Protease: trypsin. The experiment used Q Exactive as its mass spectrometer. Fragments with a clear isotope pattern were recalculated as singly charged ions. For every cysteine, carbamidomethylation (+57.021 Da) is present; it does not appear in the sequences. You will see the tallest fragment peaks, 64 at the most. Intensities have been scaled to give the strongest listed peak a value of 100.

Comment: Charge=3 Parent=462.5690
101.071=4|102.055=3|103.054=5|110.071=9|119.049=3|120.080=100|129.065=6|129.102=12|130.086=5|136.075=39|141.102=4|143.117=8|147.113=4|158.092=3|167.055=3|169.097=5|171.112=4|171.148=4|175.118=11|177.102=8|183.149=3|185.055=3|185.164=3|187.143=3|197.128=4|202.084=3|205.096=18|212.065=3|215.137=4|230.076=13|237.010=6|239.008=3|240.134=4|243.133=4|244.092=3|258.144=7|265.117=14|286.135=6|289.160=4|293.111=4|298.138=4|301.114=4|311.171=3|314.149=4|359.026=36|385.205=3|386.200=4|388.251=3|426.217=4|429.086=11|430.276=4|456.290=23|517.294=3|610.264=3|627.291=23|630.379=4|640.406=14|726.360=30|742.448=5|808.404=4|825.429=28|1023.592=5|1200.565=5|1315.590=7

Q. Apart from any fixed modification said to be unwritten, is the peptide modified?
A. No reportable modification.

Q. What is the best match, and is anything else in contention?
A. FGADGIVVSNHGGR
Estimated probability: 99%

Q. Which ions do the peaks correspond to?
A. 120.080 F immonium | 726.360 y7 | 825.429 y8 | 627.291 y6 | 205.096 b2 | 175.118 y1 | 110.071 H immonium | 177.102 a2 | 143.117 int(GI-CO) | 129.065 int(GA) | 426.217 y4 | 289.160 y3 | 101.071 int(GA-CO) | 301.114 int(GADG) | 808.404 y8-NH3 | 171.112 int(GI) | 314.149 y6++ | 158.092 y1-NH3 | 610.264 y6-NH3 | 244.092 int(GAD) | 385.205 int(DGIV)

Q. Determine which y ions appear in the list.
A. y1, y3, y4, y6, y7 and y8.